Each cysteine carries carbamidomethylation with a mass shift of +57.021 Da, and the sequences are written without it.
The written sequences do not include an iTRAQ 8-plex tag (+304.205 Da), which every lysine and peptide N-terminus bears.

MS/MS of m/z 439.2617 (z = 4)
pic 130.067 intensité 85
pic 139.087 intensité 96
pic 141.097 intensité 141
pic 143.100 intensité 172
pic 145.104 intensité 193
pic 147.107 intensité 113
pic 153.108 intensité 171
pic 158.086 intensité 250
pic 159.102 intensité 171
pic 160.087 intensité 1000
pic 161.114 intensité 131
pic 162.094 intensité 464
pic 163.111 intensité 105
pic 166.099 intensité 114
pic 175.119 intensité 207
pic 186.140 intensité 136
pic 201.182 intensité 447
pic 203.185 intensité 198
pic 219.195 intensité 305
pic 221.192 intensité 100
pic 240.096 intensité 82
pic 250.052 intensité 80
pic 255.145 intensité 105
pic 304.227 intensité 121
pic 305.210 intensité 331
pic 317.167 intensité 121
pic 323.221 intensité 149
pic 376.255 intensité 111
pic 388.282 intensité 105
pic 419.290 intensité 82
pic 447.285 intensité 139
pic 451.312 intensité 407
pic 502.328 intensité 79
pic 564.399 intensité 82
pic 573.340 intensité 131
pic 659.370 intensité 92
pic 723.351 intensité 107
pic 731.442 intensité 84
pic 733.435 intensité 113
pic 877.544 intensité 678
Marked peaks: y1 (451.312) | b1 (376.255) | b2 (447.285) | b4 (723.351) | b4-CH4SO (659.370) | a2 (419.290) | intact tag (305.210)
Top candidate: AAM(+15.99)EPIVISAK
Conf.: 0.90
Modifications: oxidation on M3 | Monoisotopic mass: 1753.0269 Da | Explained intensity: 16% | Bond coverage: 4 of 10 | Protein's organism: Mus musculus | Stretches of unproven order: M3-E4, P5-A10

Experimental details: Sample source (organism): Mus musculus. The sample: material: cultured fibroblast cells; time: 24 h treatment; medium: DMEM with 10% fetal bovine serum; mixed in run: normal NIH-3T3 and Ras-transformed NIH-3T3 cells treated with vehicle (DMSO), geldanamycin, PU-H71 or pochoxime A. Proteolysis: trypsin. Measurements were performed with TripleTOF 5600 as the instrument.